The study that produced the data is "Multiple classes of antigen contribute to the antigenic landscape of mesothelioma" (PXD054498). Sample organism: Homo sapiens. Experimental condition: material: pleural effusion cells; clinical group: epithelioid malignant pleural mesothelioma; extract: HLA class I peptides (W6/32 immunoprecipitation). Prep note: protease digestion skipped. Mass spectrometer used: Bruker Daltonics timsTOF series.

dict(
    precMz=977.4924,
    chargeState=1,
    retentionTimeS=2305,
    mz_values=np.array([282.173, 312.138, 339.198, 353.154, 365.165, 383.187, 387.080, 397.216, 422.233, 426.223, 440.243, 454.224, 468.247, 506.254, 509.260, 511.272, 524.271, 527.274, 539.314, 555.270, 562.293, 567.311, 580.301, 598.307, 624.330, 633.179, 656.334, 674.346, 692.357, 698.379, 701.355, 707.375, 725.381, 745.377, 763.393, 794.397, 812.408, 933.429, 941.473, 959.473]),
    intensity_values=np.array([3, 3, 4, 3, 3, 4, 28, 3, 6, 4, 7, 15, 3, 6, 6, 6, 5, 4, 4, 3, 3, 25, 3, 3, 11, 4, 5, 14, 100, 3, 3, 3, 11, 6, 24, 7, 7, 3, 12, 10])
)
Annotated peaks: y5 (524.27); y7 +PA (692.36); y8 +A (763.39); b4 (383.19); b5 +A (454.22); b6 +L (567.31); b7 +G (624.33); b8 +T (725.38); b9 +S (812.41); y5-H2O (506.25); y7-H2O (674.35); y8-H2O (745.38); b8-H2O (707.38); b9-H2O (794.40); a6 (539.31); precursor-H2O (959.47); int. VAPA (339.20); int. PALGT (440.24); int. PALGTS (527.27)
Call: DVAPALGTSF, 0.99
Monoisotopic mass: 976.4866 Da
Error: -1.5 ppm
Share of listed intensity explained: 71%
Bonds covered: 8 of 9
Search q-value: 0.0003
Species: Homo sapiens